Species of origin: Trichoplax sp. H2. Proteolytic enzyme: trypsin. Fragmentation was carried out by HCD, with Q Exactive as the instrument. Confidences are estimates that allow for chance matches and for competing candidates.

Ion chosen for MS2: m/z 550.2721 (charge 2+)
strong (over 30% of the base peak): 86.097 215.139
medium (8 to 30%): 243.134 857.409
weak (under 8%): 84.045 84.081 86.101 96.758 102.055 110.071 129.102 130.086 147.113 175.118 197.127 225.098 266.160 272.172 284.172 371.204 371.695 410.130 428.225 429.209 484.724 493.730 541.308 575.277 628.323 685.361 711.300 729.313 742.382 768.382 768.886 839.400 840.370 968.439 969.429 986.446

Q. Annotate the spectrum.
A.
- imm. E-H2O, 84.045
- imm. K-NH3, 84.081
- imm. L/I, 86.097
- imm. E, 102.055
- imm. H, 110.071
- y1-H2O, 129.102
- y1-NH3, 130.086
- y1, 147.113
- a2, 215.139
- int SH, 225.098
- b2, 243.134
- y2-H2O, 266.160
- y2, 284.172
- y3, 371.204
- y8++, 371.695
- y4, 428.225
- y9++, 429.209
- y10-H2O++, 484.724
- y10++, 493.730
- y5, 541.308
- y7, 685.361
- y8, 742.382
- y9-H2O, 839.400
- y9, 857.409
- y10-H2O, 968.439
- y10-NH3, 969.429
- y10, 986.446

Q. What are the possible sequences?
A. IEN[Deamidated]GGSLGSHK
ID confidence: high, 99%

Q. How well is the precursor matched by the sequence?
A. Theory gives m/z 550.2726; the error is then -0.8 ppm.

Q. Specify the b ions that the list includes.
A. b2.